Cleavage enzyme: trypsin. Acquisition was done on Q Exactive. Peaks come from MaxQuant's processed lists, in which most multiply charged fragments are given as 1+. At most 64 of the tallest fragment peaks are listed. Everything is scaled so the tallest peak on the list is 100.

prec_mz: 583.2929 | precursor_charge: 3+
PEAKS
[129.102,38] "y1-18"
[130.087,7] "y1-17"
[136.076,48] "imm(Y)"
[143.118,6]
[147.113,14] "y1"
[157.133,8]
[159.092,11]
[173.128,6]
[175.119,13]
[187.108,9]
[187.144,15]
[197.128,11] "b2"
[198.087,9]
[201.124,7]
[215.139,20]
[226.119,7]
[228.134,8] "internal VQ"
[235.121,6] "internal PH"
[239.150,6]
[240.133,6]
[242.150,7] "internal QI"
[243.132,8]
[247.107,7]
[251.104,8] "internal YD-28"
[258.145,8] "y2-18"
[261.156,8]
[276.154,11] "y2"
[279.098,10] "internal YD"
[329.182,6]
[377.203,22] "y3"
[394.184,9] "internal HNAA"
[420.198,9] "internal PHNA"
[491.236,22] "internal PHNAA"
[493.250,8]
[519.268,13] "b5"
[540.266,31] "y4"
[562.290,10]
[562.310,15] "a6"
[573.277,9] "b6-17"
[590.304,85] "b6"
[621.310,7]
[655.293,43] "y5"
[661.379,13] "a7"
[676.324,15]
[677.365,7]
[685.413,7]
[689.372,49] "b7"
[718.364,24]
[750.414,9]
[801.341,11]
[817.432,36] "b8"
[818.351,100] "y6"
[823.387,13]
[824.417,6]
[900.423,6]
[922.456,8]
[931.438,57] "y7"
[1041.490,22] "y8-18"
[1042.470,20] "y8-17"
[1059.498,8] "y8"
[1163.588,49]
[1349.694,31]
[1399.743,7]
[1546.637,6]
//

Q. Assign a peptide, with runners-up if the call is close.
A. VPHNAAVQIYDYTEK
Est. probability: 99%

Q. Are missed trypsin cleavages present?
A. None were missed.

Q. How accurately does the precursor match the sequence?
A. The calculated m/z comes out at 583.2932, for an error of -0.5 ppm.